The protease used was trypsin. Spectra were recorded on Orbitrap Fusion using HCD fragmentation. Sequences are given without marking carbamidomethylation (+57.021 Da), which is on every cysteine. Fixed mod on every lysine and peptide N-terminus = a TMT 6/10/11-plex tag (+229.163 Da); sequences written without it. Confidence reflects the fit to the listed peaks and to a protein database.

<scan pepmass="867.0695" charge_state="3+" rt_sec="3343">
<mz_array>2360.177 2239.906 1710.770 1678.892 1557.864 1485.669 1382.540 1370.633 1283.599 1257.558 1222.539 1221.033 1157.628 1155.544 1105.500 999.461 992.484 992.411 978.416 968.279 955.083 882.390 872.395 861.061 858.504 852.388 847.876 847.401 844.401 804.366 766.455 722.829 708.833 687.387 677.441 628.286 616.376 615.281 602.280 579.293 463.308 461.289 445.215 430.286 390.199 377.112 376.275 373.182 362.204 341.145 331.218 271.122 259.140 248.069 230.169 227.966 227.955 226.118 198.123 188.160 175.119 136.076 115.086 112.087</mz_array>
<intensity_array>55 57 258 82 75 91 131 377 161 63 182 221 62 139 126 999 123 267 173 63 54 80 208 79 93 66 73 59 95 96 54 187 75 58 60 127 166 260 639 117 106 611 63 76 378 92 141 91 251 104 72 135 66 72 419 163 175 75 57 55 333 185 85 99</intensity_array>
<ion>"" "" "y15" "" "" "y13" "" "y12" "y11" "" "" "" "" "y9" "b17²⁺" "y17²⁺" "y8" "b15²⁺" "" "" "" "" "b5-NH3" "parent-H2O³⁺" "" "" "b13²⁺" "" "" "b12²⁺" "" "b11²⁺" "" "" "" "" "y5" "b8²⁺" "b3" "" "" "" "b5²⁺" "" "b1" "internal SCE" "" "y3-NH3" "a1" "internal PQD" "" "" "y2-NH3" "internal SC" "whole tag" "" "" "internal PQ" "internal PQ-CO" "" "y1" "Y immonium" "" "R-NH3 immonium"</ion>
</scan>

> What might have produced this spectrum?
CPDMRPQDSGAYSCEIINTR, 0.99

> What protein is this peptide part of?
Terribly reduced optic lobes, isoform BD (trol, A0ACD4DAU3), residues 1617 to 1636.

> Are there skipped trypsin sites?
The peptide contains none.